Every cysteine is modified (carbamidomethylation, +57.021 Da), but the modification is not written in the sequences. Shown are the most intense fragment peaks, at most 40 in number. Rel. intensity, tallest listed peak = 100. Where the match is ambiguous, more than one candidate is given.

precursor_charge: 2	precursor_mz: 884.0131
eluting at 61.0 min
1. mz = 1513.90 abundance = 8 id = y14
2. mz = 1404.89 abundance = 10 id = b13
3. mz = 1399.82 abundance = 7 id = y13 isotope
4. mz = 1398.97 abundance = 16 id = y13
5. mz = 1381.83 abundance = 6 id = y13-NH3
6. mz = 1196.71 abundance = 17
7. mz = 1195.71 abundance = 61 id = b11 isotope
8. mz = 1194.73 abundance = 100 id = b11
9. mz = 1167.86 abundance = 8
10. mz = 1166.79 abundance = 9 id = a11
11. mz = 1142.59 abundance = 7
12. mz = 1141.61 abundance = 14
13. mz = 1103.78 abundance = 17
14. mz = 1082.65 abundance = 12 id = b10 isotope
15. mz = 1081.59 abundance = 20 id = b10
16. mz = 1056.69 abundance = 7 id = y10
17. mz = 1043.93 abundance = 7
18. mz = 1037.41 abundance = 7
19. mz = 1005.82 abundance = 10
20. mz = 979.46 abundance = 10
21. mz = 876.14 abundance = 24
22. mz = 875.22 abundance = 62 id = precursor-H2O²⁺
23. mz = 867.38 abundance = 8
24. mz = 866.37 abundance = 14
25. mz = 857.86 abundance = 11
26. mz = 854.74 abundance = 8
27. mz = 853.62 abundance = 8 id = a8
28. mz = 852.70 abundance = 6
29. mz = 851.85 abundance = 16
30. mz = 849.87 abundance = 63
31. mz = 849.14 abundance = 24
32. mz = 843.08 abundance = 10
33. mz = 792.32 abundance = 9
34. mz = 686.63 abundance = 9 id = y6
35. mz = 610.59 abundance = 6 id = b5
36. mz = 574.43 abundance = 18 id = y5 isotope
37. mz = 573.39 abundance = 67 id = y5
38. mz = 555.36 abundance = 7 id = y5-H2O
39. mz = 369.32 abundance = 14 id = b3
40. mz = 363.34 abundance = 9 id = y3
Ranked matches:
1. RPDQLTGLSLLPLSEK | 0.80
Precursor neutral mass: 1766.012 Da

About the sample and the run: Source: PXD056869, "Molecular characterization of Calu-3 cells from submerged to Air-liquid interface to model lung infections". Sample origin: Homo sapiens. Calu-3 lung epithelial cells were grown submerged (non-polarized) or at air-liquid interface (polarized) and profiled by label-free proteomics. The study asks which pathways differ between the two culture conditions and how polarization affects SARS-CoV-2 susceptibility. Conditions of this sample: strain: Calu-3; material: lung epithelial cells. For digestion, trypsin was used. Acquisition: CID on LTQ Orbitrap Velos. Expect fragment mass errors of up to 0.5 m/z.